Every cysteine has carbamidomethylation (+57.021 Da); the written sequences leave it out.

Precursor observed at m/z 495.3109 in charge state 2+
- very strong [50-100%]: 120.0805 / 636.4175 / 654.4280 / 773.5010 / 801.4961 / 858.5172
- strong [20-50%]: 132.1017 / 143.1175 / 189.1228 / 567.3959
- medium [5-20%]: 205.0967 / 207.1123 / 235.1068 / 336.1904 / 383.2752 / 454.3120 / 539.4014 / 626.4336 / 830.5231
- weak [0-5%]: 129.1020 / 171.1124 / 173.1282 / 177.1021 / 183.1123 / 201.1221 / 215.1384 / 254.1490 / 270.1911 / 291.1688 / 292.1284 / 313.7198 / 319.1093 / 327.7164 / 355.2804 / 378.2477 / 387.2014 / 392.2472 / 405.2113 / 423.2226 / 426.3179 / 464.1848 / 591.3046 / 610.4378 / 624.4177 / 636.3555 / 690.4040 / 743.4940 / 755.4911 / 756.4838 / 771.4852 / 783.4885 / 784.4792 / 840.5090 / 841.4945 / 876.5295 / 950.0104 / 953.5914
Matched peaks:
- 120.0805: immonium F
- 132.1017: y1
- 171.1124: y2-H2O
- 173.1282: int(LS-CO)
- 177.1021: int(FG-CO)
- 183.1123: int(LS-H2O)
- 189.1228: y2
- 201.1221: int(LS)
- 205.0967: int(FG)
- 207.1123: int(SF-CO)
- 235.1068: int(SF)
- 270.1911: b2
- 292.1284: int(SFG)
- 327.7164: b6^2
- 336.1904: y3
- 355.2804: a3
- 383.2752: b3
- 392.2472: b7-H2O^2
- 405.2113: y4-H2O
- 423.2226: y4
- 426.3179: a4
- 454.3120: b4
- 539.4014: a5
- 567.3959: b5
- 626.4336: a6
- 636.4175: b6-H2O
- 654.4280: b6
- 773.5010: a7
- 783.4885: b7-H2O
- 801.4961: b7
- 830.5231: a8
- 840.5090: b8-H2O
- 841.4945: b8-NH3
- 858.5172: b8
Candidate: RLIALSFGL (99%)
Modifications: none
Error: +0.3 ppm
Cleavages seen: 7 of 8
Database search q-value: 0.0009
Order not fixed by the main ion series: R1-L2

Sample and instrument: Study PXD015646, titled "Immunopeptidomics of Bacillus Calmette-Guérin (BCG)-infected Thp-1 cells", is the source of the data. Sample details: organism: Homo sapiens infected with Mycobacterium bovis BCG; strain: THP-1; material: macrophage-like cells (PMA-differentiated); treatment: infection with BCG-GFP; extract: HLA class I-bound peptides (W6/32 immunoprecipitation); fraction: pooled even HPLC fractions. The peptides under study were measured in the absence of a protease digestion step. MS instrument: Orbitrap Fusion Lumos.